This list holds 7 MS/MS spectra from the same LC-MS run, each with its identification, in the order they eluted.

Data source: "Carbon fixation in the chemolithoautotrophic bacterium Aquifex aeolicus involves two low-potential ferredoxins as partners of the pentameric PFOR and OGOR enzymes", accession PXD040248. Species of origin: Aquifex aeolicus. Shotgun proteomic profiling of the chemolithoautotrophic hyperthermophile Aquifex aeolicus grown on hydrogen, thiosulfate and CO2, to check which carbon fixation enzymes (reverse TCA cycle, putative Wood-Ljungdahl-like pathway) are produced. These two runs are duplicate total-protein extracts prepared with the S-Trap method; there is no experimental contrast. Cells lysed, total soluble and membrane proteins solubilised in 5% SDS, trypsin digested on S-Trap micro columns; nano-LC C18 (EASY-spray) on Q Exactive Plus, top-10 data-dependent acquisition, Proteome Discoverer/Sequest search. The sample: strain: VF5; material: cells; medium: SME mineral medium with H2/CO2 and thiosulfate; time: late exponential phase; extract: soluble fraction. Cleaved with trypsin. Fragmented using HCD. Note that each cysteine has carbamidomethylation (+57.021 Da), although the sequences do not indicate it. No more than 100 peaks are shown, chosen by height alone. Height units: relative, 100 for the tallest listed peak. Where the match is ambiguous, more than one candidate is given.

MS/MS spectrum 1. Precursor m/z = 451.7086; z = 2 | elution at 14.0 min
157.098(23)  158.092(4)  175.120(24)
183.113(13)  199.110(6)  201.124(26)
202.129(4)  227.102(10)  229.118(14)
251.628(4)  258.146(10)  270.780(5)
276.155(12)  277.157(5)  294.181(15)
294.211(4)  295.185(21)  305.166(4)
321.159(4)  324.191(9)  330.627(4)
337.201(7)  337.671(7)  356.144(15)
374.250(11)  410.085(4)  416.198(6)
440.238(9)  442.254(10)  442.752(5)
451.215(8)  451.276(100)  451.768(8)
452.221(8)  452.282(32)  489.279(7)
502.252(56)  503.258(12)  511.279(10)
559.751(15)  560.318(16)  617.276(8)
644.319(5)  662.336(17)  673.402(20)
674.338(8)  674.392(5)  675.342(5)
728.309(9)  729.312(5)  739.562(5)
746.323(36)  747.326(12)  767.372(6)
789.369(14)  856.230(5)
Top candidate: GVEDPEEK [95%]
Mods: none
Formula: C37H59N9O17
Backbone bonds with an ion: 4 of 7
Order taken from the database: G1-V2, P5-E6, E7-K8
Assigned peaks: y2 276.155 | y4 502.252 | y4^2 251.628 | y5 617.276 | y6 746.323 | b2 157.098 | y6-H2O 728.309 | a3 258.146 | internal-PEE 356.144 | y2 13C 277.157 | y4 13C 503.258 | y6-H2O 13C 729.312 | y6 13C 747.326

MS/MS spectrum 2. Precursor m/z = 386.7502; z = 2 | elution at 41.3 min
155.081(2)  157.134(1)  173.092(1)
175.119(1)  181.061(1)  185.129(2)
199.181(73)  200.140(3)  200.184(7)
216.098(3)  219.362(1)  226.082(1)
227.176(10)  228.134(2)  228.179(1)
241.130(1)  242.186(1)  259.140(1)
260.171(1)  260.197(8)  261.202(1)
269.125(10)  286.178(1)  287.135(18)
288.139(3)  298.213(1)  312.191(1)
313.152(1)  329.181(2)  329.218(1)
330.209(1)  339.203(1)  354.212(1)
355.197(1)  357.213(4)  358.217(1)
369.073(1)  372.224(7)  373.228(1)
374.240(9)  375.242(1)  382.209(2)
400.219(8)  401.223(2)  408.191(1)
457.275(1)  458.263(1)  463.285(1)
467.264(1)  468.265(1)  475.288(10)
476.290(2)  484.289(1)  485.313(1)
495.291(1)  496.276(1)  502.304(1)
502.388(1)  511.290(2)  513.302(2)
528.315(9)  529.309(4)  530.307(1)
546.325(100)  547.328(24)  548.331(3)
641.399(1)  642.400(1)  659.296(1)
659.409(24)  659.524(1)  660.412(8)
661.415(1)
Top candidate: LIATNLK [99%]
Mods: none
Formula: C35H65N9O10
Backbone bonds with an ion: 5 of 6
Order taken from the database: L6-K7
Assigned peaks: y2 260.197 | y3 374.240 | y4 475.288 | y5 546.325 | y6 659.409 | y6^2 330.209 | b2 227.176 | b3 298.213 | b5 513.302 | y2-H2O 242.186 | y3-NH3 357.213 | y4-H2O 457.275 | y4-NH3 458.263 | y5-H2O 528.315 | y6-H2O 641.399 | b5-H2O 495.291 | b5-NH3 496.276 | a2 199.181 | internal-AT-H2O 155.081 | internal-IA-CO 157.134 | internal-AT 173.092 | internal-IA 185.129 | internal-NL-CO 200.140 | internal-TN 216.098 | internal-NL 228.134 | internal-ATN-H2O 269.125 | internal-IAT 286.178 | internal-ATN 287.135 | internal-TNL 329.181 | internal-IATN 400.219 | a2 13C 200.184 | b2 13C 228.179 | y2 13C 261.202 | internal-ATN 13C 288.139 | y3-NH3 13C 358.217 | y3 13C 375.242 | internal-IATN 13C 401.223 | y4 13C 476.290 | y5 13C 547.328 | y5 13C2 548.331 | y6-H2O 13C 642.400 | y6 13C 660.412 | y6 13C2 661.415

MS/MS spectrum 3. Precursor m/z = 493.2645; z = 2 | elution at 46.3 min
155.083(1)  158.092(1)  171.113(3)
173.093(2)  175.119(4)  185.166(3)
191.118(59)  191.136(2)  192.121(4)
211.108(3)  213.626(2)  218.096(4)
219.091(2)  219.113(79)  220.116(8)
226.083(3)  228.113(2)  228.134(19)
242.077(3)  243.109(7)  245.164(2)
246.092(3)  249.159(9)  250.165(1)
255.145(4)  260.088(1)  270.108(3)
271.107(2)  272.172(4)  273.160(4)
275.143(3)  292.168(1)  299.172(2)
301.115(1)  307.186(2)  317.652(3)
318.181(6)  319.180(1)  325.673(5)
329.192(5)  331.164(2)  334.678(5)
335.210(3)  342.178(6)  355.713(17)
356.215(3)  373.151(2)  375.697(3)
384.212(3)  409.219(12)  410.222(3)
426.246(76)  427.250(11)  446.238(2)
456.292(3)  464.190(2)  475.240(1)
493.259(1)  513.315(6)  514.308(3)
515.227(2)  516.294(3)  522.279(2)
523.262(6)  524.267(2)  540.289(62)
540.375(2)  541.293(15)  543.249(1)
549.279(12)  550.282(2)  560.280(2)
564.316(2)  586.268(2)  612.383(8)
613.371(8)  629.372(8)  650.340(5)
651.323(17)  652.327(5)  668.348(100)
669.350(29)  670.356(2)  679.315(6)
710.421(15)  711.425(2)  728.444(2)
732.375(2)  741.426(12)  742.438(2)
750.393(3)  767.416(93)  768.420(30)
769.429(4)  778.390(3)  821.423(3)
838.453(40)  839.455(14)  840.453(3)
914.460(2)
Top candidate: FAVQNPGPR [99%]
Mods: none
Formula: C44H68N14O12
Backbone bonds with an ion: 8 of 8
Order taken from the database: none
Assigned peaks: y1 175.119 | y2 272.172 | y3 329.192 | y4 426.246 | y4^2 213.626 | y5 540.289 | y6 668.348 | y6^2 334.678 | y7 767.416 | y7^2 384.212 | y8 838.453 | b2 219.113 | b3 318.181 | b4 446.238 | b5 560.280 | y1-NH3 158.092 | y2-NH3 255.145 | y4-NH3 409.219 | y5-NH3 523.262 | y6-NH3 651.323 | y7-NH3 750.393 | y7-NH3^2 375.697 | y8-NH3 821.423 | a2 191.118 | internal-PG 155.083 | internal-AV 171.113 | internal-VQ 228.134 | internal-QN 243.109 | internal-AVQ 299.172 | internal-VQN 342.178 | a2 13C 192.121 | b2 13C 220.116 | y4-NH3 13C 410.222 | y4 13C 427.250 | y5-NH3 13C 524.267 | y5 13C 541.293 | y6-NH3 13C 652.327 | y6 13C 669.350 | y6 13C2 670.356 | y7 13C 768.420 | y7 13C2 769.429 | y8 13C 839.455 | y8 13C2 840.453

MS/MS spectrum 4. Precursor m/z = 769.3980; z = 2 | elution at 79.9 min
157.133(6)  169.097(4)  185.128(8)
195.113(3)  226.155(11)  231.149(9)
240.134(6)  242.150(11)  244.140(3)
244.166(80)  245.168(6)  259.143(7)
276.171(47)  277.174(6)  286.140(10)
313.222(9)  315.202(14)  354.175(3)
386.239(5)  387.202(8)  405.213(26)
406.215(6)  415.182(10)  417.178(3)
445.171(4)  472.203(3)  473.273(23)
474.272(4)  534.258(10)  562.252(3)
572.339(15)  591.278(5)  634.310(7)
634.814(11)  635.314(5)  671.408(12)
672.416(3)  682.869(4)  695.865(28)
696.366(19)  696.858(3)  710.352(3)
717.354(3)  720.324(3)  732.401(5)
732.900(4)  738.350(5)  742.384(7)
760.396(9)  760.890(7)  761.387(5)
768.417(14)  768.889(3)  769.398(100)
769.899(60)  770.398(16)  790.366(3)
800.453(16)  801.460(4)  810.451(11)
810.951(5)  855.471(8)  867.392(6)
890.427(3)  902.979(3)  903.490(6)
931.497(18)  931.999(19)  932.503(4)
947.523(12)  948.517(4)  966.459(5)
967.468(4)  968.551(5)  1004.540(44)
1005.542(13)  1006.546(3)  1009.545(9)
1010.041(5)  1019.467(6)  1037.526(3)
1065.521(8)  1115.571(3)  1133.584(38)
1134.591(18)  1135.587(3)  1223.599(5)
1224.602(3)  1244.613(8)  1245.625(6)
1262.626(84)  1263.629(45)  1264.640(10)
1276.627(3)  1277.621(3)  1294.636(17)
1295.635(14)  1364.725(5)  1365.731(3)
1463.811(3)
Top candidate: FKEEGFEVVSAAPK [99%]
Mods: none
Formula: C71H108N16O22
Backbone bonds with an ion: 12 of 13
Order taken from the database: P13-K14
Assigned peaks: y2 244.166 | y3 315.202 | y4 386.239 | y5 473.273 | y6 572.339 | y7 671.408 | y8 800.453 | y9 947.523 | y10 1004.540 | y11 1133.584 | y12 1262.626 | y13^2 695.865 | b2 276.171 | b3 405.213 | b4 534.258 | b5 591.278 | b6 738.350 | b7 867.392 | b8 966.459 | b9 1065.521 | b11 1223.599 | b12 1294.636 | y2-H2O 226.155 | y11-H2O 1115.571 | y12-H2O 1244.613 | b2-NH3 259.143 | b3-H2O 387.202 | b12-H2O 1276.627 | a6 710.352 | a9 1037.526 | precursor-H2O^2 760.396 | precursor^2 769.398 | internal-AP 169.097 | internal-AAP 240.134 | y2 13C 245.168 | b2 13C 277.174 | b3 13C 406.215 | y5 13C 474.272 | y7 13C 672.416 | y13^2 13C 696.366 | precursor^2 13C 769.899 | precursor^2 13C2 770.398 | y8 13C 801.460 | b8 13C 967.468 | y10 13C 1005.542 | y10 13C2 1006.546 | y11 13C 1134.591 | y11 13C2 1135.587 | b11 13C 1224.602 | y12-H2O 13C 1245.625 | y12 13C 1263.629 | y12 13C2 1264.640 | b12-H2O 13C 1277.621 | b12 13C 1295.635

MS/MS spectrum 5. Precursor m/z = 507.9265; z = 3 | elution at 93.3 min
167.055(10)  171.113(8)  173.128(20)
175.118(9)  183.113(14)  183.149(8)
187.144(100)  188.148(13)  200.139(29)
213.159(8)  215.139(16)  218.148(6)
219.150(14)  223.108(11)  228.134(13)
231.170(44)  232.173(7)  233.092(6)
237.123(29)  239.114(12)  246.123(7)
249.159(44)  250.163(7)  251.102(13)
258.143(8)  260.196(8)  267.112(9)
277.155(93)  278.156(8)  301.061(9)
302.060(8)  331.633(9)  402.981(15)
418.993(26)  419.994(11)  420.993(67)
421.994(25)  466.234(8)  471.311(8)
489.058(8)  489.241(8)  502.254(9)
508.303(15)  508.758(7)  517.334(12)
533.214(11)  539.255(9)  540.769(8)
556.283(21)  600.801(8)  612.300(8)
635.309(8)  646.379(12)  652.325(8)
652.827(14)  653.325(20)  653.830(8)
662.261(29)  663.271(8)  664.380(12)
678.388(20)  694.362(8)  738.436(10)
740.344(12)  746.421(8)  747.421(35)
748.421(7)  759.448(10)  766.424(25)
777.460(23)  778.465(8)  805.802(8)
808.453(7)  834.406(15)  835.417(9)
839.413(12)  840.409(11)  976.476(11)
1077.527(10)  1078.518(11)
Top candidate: THFM[Oxidation]EITETGLVK [90%]
Mods: oxidation on M4
Formula: C67H108N16O22S
Backbone bonds with an ion: 6 of 12
Order taken from the database: T1-H2, F3-M4, T9-K13
Assigned peaks: y5 517.334 | y6 646.379 | y7 747.421 | b2 239.114 | b4 533.214 | b4^2 267.112 | b5 662.261 | b5^2 331.633 | precursor-NH3^3 502.254 | y7 13C 748.421

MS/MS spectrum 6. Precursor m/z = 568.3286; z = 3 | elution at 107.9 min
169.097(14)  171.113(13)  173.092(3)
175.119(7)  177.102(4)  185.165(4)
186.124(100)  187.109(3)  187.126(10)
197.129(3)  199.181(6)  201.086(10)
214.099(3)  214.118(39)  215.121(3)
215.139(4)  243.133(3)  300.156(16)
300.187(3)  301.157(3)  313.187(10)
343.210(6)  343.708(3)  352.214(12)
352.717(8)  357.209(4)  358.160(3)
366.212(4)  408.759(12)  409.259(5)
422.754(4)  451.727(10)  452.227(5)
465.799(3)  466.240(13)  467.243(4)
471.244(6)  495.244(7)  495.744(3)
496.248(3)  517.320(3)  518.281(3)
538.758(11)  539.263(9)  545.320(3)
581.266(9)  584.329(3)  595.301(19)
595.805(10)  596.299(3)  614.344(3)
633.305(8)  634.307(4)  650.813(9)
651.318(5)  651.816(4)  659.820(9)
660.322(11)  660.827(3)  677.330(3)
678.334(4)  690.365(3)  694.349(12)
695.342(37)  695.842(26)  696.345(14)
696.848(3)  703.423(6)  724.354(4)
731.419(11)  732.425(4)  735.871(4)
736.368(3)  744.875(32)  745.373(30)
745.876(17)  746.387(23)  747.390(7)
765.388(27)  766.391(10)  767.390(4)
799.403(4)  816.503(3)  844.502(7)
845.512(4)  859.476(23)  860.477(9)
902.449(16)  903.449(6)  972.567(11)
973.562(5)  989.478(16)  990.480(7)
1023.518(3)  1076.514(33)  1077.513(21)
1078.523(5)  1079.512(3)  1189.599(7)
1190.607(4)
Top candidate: RKPYSVILLDEIEK [90%]
Mods: none
Formula: C78H131N19O23
Backbone bonds with an ion: 6 of 13
Order taken from the database: R1-Y4, S5-V6, E11-K14
Assigned peaks: y4 518.281 | y5 633.305 | y6 746.387 | y7 859.476 | y8 972.567 | b4 545.320 | b6 731.419 | b6^2 366.212 | b7 844.502 | b7^2 422.754 | b5-H2O 614.344 | b6-H2O^2 357.209 | a4 517.320 | a6 703.423 | a7 816.503 | y5 13C 634.307 | b6 13C 732.425 | y6 13C 747.390 | b7 13C 845.512 | y7 13C 860.477 | y8 13C 973.562
Likely also present: NVVAEISSHALDQYR (3+, m/z 567.96): y1 175.119 | b2 214.118 | b3 313.187 | y3 466.240 | y4 581.266 | y5 694.349 | y6 765.388 | y7 902.449 | y8 989.478 | y9 1076.514 | y10 1189.599

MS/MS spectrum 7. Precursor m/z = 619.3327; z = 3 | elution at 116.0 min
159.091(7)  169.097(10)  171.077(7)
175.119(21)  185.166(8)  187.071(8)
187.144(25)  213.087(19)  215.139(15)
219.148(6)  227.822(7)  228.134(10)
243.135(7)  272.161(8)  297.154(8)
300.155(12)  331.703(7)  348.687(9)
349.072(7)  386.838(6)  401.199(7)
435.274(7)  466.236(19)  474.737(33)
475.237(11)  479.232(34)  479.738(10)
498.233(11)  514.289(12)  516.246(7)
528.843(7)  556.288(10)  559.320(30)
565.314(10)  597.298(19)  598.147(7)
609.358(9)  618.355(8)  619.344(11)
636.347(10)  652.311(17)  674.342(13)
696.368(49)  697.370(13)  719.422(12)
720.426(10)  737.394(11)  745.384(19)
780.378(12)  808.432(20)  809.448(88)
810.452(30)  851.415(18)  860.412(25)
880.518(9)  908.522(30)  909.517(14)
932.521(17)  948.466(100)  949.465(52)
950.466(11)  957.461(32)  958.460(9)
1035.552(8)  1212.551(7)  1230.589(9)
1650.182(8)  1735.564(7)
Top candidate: ERPDVVLVPAQWGYAR [99%]
Mods: none
Formula: C85H130N24O23
Backbone bonds with an ion: 10 of 15
Order taken from the database: E1-P3, Q11-W12, G13-A15
Assigned peaks: y1 175.119 | y4 466.236 | y6 780.378 | y7 851.415 | y8 948.466 | y8^2 474.737 | y13^2 737.394 | b4 498.233 | b5 597.298 | b6 696.368 | b6^2 348.687 | b7 809.448 | b8 908.522 | a8 880.518 | internal-PA 169.097 | internal-PD 213.087 | internal-PAQ 297.154 | imm. W 159.091 | y8^2 13C 475.237 | b6 13C 697.370 | b7 13C 810.452 | y8 13C 949.465 | y8 13C2 950.466
Likely also present: TIGEIISDAPDADGEVVR (3+, m/z 619.65): b2 215.139 | b3 272.161 | b4 401.199 | b5 514.289 | y5 559.320 | y6 674.342 | y7 745.384 | y8 860.412 | y9 957.461